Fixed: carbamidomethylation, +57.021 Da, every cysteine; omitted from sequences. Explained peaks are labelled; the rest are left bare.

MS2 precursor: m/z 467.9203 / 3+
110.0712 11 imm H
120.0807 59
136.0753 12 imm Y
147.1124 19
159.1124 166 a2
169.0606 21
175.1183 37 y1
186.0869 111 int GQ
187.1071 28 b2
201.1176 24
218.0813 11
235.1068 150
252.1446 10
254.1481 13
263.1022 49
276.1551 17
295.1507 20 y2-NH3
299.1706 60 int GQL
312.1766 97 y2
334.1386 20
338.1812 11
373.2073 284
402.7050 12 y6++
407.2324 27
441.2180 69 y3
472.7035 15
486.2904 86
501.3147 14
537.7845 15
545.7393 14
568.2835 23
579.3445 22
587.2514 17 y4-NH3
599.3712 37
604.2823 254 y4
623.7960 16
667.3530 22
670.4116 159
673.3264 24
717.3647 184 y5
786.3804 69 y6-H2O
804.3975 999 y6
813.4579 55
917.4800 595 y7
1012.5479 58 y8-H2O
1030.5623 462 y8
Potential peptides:
#1 SVGQLLSLYEHR 0.99
PTMs: none
Elemental formula: C62H100N18O19
Theoretical neutral mass: 1400.7412 Da
Precursor error: -1.5 ppm
Share of listed intensity explained: 73%
Bond coverage: 9 of 11
Precursor neutral mass: 1400.739 Da
Cleavage: one end was not made by the enzyme

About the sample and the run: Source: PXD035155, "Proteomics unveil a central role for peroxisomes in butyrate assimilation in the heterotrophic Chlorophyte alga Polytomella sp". The sample was sourced from Polytomella sp. SAG 198.80. The study asks which metabolic pathways let the non-photosynthetic green alga Polytomella sp. assimilate butyrate, a volatile fatty acid found in dark fermentation effluents. Cells were grown on acetate or butyrate at 1 gC/L, sampled in exponential phase and compared by label-free quantitative proteomics, with three biological replicates per carbon source. Sample details: strain: SAG 198.80; material: cells; medium: HBP medium with butyrate (1 gC/L); time: exponential growth phase. The protein sample was treated with trypsin for digestion. Data acquired on Q Exactive HF.